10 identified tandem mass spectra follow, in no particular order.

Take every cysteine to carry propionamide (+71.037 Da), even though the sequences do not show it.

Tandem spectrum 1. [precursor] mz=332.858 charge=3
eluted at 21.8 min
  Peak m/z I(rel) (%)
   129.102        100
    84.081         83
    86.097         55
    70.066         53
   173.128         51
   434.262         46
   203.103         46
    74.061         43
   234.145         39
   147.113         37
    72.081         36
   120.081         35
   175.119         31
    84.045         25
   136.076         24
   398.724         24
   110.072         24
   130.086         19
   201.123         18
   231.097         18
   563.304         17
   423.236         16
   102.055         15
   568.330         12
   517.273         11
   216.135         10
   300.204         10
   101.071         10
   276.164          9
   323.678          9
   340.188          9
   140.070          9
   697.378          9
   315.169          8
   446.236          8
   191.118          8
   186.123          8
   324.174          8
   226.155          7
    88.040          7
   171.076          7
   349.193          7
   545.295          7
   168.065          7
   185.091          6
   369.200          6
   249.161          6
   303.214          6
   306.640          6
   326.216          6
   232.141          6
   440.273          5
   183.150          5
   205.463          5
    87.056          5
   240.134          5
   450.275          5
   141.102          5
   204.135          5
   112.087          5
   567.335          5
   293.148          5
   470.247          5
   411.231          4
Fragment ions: {"y1 +R": 175.119, "y2 +K": 303.214, "y3 +H": 440.273, "y4 +Q": 568.330, "y5 +E": 697.378, "y5(2+)": 349.193, "y6(2+) +V": 398.724, "b2 +SL": 201.123, "y5-18(2+)": 340.188, "a2": 173.128, "Imm-V": 72.081, "Imm-E-18": 84.045, "Imm-K-17": 84.081, "Imm-L/I": 86.097, "Imm-Q": 101.071, "Imm-E": 102.055, "Imm-H": 110.072, "Imm-R-17": 112.087}
Likeliest peptide: SLVEQHKR
Certainty: 0.99
Molecular formula: C42H73N15O13
Calculated mass: 995.5512 Da
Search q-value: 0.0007

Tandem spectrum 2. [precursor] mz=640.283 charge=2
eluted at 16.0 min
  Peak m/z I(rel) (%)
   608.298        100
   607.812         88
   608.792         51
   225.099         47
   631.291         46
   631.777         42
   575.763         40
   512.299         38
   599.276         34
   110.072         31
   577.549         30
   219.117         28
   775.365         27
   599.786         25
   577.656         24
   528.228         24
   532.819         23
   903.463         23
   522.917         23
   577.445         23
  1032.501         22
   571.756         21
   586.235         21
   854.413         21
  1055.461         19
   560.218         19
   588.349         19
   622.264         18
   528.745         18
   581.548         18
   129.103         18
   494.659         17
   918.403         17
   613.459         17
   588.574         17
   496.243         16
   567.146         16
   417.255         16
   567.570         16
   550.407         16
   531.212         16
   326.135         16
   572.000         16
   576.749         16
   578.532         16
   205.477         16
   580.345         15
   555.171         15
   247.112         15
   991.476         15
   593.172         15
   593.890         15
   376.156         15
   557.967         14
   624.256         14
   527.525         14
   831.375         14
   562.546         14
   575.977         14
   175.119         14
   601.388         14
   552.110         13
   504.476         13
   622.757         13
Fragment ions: {"y1 +R": 175.119, "y7": 831.375, "y8 +S": 918.403, "y9 +H": 1055.461, "y9(2+)": 528.228, "y10(2+) +S": 571.756, "b2 +HS": 225.099, "y8-64": 854.413, "precursor-17(2+)": 631.777, "Imm-H": 110.072}
Likeliest peptide: HSHSHSPM[Oxidation]STR
Certainty: 0.98
Molecular formula: C50H78N20O18S
Calculated mass: 1278.5524 Da
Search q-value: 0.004

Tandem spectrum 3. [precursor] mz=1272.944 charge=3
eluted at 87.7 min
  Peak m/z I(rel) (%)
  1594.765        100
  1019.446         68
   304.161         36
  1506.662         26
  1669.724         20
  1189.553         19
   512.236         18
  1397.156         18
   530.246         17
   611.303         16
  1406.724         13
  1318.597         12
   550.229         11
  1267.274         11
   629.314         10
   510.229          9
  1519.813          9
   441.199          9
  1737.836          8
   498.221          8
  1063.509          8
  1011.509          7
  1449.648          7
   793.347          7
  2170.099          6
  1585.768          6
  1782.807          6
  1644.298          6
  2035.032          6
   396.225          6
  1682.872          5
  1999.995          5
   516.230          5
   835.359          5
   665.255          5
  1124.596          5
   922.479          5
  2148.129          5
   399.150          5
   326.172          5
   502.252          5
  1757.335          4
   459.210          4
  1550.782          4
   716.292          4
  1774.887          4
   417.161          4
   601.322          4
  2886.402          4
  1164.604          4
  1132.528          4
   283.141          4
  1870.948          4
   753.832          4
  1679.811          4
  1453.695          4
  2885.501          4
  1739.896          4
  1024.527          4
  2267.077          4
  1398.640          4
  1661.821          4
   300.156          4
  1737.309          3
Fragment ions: {"y2 +ER": 304.161, "y4 +MD": 550.229, "y5 +D": 665.255, "y6 +K": 793.347, "y8 +PE": 1019.446, "y8(2+)": 510.229, "y9 +I": 1132.528, "y10 +G": 1189.553, "y11 +E": 1318.597, "y12 +M": 1449.648, "y13 +G": 1506.662, "y13(2+)": 753.832, "y14 +Y": 1669.724, "y14(2+)": 835.359, "y15 +I": 1782.807, "y19": 2267.077, "y24(2+)": 1397.156, "y25(2+) +I": 1453.695, "y28(2+) +PNA": 1594.765, "y29(2+) +V": 1644.298, "y30(2+) +A": 1679.811, "y31(2+) +D": 1737.309, "b4": 459.210, "b5 +A": 530.246, "b6 +V": 629.314, "b10": 1024.527, "b15": 1550.782, "b19": 2035.032, "b20 +I": 2148.129, "b32(2+)": 1757.335, "y28-18(2+)": 1585.768, "b3-18": 326.172, "b4-18": 441.199, "b5-18": 512.236, "b6-18": 611.303, "b17-18": 1774.887, "a5": 502.252, "a6": 601.322, "precursor-17(3+)": 1267.274, "int PNA": 283.141, "int IDA": 300.156, "int PNAI": 396.225, "int PEKDMD": 716.292}
Likeliest peptide: ETIDAVPNAIPGRTDIELEIYGMEGIPEKDMDER
Certainty: 0.99
Molecular formula: C163H262N42O59S2
Calculated mass: 3815.8234 Da
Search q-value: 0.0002

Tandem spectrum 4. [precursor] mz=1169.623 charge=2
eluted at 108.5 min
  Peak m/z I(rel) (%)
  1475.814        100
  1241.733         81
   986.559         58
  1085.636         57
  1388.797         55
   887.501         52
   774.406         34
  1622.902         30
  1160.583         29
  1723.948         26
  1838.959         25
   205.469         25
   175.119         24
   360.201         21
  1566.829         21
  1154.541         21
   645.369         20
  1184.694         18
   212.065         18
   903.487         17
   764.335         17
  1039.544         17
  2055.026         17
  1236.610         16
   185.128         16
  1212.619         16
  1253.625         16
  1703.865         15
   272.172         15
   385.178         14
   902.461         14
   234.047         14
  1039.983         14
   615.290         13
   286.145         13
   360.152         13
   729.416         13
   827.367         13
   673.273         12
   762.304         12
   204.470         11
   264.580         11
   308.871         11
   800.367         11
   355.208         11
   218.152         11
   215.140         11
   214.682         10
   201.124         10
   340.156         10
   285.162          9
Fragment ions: {"y1 +R": 175.119, "y3 +GQ": 360.201, "y6 +TLA": 645.369, "y7 +E": 774.406, "y8 +L": 887.501, "y9 +V": 986.559, "y10 +V": 1085.636, "y11 +V": 1184.694, "y12 +G": 1241.733, "y13 +F": 1388.797, "y14 +S": 1475.814, "y15 +F": 1622.902, "y16 +T": 1723.948, "y17 +D": 1838.959, "y19 +DT": 2055.026, "b2 +LA": 185.128, "b6": 615.290, "b11": 1154.541, "b12 +V": 1253.625, "y14-18(2+)": 729.416, "int TL": 215.140}
Likeliest peptide: LAVDTDTFSFGVVVLETLAGQR
Certainty: 0.99
Molecular formula: C105H168N26O34
Calculated mass: 2337.2216 Da
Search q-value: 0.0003

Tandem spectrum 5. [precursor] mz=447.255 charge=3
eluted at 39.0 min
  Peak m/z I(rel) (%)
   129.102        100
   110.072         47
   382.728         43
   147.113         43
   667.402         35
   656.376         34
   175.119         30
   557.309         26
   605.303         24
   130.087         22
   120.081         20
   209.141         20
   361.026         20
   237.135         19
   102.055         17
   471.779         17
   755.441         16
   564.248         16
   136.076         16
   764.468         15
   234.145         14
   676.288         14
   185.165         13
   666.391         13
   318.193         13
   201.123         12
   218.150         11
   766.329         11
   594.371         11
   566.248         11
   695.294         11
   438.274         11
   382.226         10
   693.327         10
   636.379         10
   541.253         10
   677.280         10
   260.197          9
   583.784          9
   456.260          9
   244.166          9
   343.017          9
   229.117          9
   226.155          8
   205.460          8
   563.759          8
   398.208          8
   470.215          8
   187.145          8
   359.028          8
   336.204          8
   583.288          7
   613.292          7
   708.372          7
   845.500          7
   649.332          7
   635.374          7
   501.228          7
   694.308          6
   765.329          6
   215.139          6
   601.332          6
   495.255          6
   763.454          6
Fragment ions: {"y1 +K": 147.113, "y2 +P": 244.166, "y5 +PRP": 594.371, "y8 +PGP": 845.500, "y9(2+) +P": 471.779, "b2 +KP": 226.155, "b4 +GD": 398.208, "b5 +P": 495.255, "b7 +PG": 649.332, "y1-18": 129.102, "y1-17": 130.087}
Likeliest peptide: KPGDPPGPPRPPK
Certainty: 0.90
Molecular formula: C61H98N18O16
Calculated mass: 1338.7408 Da
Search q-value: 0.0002

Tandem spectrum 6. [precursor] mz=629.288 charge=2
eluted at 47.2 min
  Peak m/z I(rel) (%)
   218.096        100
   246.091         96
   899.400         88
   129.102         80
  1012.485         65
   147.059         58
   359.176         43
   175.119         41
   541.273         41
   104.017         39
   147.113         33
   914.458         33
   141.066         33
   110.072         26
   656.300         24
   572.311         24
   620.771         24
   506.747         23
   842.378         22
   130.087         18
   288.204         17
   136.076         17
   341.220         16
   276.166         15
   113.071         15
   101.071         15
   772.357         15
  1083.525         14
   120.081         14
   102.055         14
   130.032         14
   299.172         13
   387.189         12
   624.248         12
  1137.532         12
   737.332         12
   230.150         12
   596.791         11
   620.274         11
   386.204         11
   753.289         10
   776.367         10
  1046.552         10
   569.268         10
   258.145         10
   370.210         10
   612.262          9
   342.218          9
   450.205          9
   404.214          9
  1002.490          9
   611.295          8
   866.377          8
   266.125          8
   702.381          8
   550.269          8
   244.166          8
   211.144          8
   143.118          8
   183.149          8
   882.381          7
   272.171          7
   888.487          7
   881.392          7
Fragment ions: {"y1 +K": 147.113, "y3 +QE": 404.214, "y4 +H": 541.273, "y5 +D": 656.300, "y6 +W": 842.378, "y7 +G": 899.400, "y7(2+)": 450.205, "y8 +L": 1012.485, "y8(2+)": 506.747, "y9 +A": 1083.525, "b2 +CA": 246.091, "b3 +L": 359.176, "y1-18": 129.102, "y1-17": 130.087, "y2-18": 258.145, "y3-18": 386.204, "y3-17": 387.189, "y7-18": 881.392, "y7-17": 882.381, "a1": 147.059, "a2": 218.096, "precursor-17(2+)": 620.771, "int HQ": 266.125, "Imm-Q": 101.071, "Imm-E": 102.055, "Imm-H": 110.072}
Likeliest peptide: CALGWDHQEK
Certainty: 0.99
Molecular formula: C54H80N16O17S
Calculated mass: 1256.5608 Da
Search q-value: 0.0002

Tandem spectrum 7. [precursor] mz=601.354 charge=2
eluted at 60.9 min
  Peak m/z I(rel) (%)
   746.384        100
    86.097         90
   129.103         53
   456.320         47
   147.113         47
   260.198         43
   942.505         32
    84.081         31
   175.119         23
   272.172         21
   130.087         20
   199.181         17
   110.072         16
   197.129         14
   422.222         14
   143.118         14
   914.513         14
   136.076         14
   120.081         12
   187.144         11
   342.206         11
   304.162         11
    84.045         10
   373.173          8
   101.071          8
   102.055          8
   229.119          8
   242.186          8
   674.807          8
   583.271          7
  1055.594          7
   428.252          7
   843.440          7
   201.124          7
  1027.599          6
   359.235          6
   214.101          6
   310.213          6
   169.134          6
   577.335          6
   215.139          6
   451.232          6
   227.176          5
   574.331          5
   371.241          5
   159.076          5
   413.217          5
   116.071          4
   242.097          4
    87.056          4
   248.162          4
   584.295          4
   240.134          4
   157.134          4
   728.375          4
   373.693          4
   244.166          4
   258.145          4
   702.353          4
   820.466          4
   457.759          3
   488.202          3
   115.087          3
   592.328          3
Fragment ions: {"y1 +K": 147.113, "y2 +I": 260.198, "y4 +PV": 456.320, "b2 +TI": 215.139, "b3 +R": 371.241, "b6 +YPD": 746.384, "b6(2+)": 373.693, "b7 +P": 843.440, "b7(2+)": 422.222, "b8 +V": 942.505, "b9 +I": 1055.594, "y1-18": 129.103, "y1-17": 130.087, "y2-18": 242.186, "b2-18": 197.129, "b6-18": 728.375, "b7-18(2+)": 413.217, "a2": 187.144, "a8": 914.513, "a9": 1027.599, "int PVI": 310.213, "Imm-K-17": 84.081, "Imm-L/I": 86.097, "Imm-Y": 136.076}
Likeliest peptide: TIRYPDPVIK
Certainty: 0.99
Molecular formula: C56H92N14O15
Calculated mass: 1200.6867 Da
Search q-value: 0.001

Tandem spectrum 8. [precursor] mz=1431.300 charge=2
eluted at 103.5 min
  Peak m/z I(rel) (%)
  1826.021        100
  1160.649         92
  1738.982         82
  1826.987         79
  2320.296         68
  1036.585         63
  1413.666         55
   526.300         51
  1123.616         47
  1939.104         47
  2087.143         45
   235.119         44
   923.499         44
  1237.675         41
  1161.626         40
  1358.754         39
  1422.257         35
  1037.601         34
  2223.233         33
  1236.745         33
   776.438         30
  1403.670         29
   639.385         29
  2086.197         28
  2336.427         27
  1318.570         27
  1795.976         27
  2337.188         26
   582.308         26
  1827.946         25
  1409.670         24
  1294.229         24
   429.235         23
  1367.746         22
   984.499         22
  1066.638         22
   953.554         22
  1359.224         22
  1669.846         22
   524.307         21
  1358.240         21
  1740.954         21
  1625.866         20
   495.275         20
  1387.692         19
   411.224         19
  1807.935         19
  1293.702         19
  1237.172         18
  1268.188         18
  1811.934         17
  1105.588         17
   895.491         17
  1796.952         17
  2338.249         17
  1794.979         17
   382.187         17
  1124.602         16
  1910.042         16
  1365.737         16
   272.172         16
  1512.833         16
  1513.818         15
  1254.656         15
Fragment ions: {"y4": 526.300, "y5 +I": 639.385, "y8 +SQV": 953.554, "y9 +L": 1066.638, "y11 +GI": 1236.745, "y15": 1738.982, "y16 +S": 1826.021, "y17 +I": 1939.104, "y18 +F": 2086.197, "y20 +PH": 2320.296, "y20(2+)": 1160.649, "b4": 429.235, "b7 +LPH": 776.438, "b8 +F": 923.499, "b9 +I": 1036.585, "b10 +S": 1123.616, "b14": 1625.866, "b16 +GI": 1795.976, "b20": 2223.233, "b22(2+) +IH": 1237.172, "b23(2+) +L": 1293.702, "b24(2+) +E": 1358.240, "b4-18": 411.224, "b5-18": 524.307, "b10-18": 1105.588, "b12-18": 1365.737, "int PH": 235.119, "int PHF": 382.187, "int LPHF": 495.275, "int PHFIS": 582.308, "b22(2+)+i": 1237.675, "b24(2+)+i": 1358.754}
Likeliest peptide: VVETLPHFISPYLEGILSQVIHLEK
Certainty: 0.99
Molecular formula: C135H213N31O37
Calculated mass: 2860.5739 Da
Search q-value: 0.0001

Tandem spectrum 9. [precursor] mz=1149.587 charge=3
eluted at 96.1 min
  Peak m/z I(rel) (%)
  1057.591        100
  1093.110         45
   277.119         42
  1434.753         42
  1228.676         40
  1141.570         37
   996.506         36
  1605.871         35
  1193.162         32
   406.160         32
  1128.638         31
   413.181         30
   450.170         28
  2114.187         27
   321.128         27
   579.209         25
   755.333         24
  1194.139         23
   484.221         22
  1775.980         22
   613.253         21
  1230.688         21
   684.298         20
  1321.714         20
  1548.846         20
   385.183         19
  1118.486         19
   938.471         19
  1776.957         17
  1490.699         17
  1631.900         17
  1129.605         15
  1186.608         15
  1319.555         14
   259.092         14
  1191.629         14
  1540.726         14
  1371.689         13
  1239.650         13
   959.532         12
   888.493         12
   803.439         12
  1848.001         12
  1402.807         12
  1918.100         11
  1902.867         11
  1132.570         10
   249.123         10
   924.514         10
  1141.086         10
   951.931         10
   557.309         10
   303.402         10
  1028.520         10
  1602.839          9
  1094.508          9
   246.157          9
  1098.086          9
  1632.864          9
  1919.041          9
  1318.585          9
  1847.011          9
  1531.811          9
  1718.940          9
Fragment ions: {"y10": 996.506, "y12 +SR": 1239.650, "y15 +PVI": 1548.846, "y16 +G": 1605.871, "y16(2+)": 803.439, "y17 +L": 1718.940, "y18 +G": 1775.980, "y18(2+)": 888.493, "y19 +A": 1847.011, "y20(2+) +A": 959.532, "y22 +PV": 2114.187, "y22(2+)": 1057.591, "y23(2+) +A": 1093.110, "y24(2+) +A": 1128.638, "y25(2+) +E": 1193.162, "y26(2+) +A": 1228.676, "y27(2+) +W": 1321.714, "y29(2+) +PE": 1434.753, "b2 +[Acetyl]-MF": 321.128, "b3 +E": 450.170, "b4 +E": 579.209, "b26(2+)": 1371.689, "y15-17": 1531.811, "int FE-28": 249.123, "int EE": 259.092, "int FE": 277.119, "int FEE": 406.160, "int PEW": 413.181, "int PEWA": 484.221, "int PEWAEA": 684.298, "y19+i": 1848.001}
Likeliest peptide: [Acetyl]-MFEEPEWAEAAPVAAGLGPVISRPPPAASSQNK
Certainty: 0.90
Molecular formula: C154H236N40O48S
Calculated mass: 3445.6976 Da
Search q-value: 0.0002

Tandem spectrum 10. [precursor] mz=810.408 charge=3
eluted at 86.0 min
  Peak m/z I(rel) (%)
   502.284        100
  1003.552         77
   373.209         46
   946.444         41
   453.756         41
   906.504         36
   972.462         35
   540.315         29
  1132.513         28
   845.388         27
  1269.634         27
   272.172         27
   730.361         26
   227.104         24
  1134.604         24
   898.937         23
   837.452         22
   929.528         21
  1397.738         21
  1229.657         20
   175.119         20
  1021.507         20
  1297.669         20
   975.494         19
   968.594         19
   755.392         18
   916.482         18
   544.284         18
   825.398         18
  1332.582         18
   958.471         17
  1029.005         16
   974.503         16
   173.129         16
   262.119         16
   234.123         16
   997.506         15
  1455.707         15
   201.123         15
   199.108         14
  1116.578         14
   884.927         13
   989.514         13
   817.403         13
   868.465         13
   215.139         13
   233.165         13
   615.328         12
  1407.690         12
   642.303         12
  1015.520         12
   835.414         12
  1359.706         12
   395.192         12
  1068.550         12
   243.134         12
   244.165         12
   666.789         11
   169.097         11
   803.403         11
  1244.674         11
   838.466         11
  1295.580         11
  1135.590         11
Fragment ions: {"y3 +PEK": 373.209, "y7": 837.452, "y8 +H": 974.503, "b5": 642.303, "b6 +L": 755.392, "b7 +I": 868.465, "b8 +E": 997.506, "b9 +A": 1068.550, "b11 +SN": 1269.634, "b12 +W": 1455.707, "b14(2+) +HG": 825.398, "b15(2+) +F": 898.937, "b16(2+) +F": 972.462, "b17(2+) +L": 1029.005}
Likeliest peptide: RMPQELIEASNWHGFFLPEK
Certainty: 0.99
Molecular formula: C112H165N29O30S
Calculated mass: 2428.1998 Da
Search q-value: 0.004

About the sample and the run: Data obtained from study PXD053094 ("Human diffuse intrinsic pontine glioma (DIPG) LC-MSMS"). The biological material was derived from Homo sapiens. The protein sample was treated with trypsin for digestion. Acquisition details: instrument Q Exactive HF, fragmentation HCD.